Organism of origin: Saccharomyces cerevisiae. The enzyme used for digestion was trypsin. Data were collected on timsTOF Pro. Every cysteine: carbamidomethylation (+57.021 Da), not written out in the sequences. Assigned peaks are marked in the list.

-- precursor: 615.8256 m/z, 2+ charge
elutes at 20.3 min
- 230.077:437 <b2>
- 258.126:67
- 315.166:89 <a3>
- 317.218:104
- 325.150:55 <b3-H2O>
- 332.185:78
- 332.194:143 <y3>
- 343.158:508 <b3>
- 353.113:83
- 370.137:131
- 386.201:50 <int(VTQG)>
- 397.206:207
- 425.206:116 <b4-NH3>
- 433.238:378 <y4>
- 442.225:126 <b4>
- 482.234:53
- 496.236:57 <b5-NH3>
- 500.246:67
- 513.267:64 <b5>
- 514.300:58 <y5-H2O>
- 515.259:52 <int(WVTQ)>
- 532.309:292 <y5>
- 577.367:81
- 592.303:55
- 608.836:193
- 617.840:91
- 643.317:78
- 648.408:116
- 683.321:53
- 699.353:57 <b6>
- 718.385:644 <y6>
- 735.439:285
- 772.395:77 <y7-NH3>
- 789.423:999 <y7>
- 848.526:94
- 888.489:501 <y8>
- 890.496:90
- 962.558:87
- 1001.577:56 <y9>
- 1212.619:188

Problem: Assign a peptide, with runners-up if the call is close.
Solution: DNLVAWVTQGK
How sure: firm
Alternatives: none

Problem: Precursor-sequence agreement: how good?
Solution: theoretical_mz=615.8275; error=-3.1 ppm.

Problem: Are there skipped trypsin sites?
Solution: None were missed.

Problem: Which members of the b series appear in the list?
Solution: b2, b3, b4, b5 and b6.

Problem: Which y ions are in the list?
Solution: y3, y4, y5, y6, y7, y8 and y9.